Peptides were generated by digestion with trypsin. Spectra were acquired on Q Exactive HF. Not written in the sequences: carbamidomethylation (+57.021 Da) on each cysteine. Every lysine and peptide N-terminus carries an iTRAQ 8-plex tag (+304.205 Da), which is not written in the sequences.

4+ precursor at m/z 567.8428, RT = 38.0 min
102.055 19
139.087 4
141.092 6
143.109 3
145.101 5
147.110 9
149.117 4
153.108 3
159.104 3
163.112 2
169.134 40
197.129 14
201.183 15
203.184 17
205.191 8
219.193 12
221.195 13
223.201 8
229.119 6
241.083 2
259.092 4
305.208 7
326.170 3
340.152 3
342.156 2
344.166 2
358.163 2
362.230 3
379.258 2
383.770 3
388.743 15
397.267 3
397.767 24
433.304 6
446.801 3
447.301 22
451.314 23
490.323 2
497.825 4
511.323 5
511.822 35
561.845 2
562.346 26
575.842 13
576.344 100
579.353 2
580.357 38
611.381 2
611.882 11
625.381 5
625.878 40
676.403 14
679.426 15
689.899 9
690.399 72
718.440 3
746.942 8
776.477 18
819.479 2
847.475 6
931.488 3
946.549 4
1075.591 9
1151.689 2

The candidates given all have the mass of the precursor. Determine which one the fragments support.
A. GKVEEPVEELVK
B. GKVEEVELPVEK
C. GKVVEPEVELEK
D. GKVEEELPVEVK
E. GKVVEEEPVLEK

The answer is B. Matched b and y ions per candidate: 7 for A, 14 for B, 5 for C, 8 for D and 7 for E.

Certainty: confident, 99%
Peaks accounted for: y(1) (451.31), y(2) (580.36), y(3) (679.43), y(4) (776.48), y(4)++ (388.74), b(1) (362.23), b(2)++ (397.77), b(3)++ (447.30), b(4)++ (511.82), b(5) (1151.69), b(5)++ (576.34), b(6)++ (625.88), b(7)++ (690.40), b(8)++ (746.94), y(1)-H2O (433.30), y(2)-H2O (562.35), int(PV-CO) (169.13), int(PV) (197.13), int(VE) (229.12), int(EE) (259.09), int(PVE) (326.17), immonium E (102.06), cleaved tag (305.21)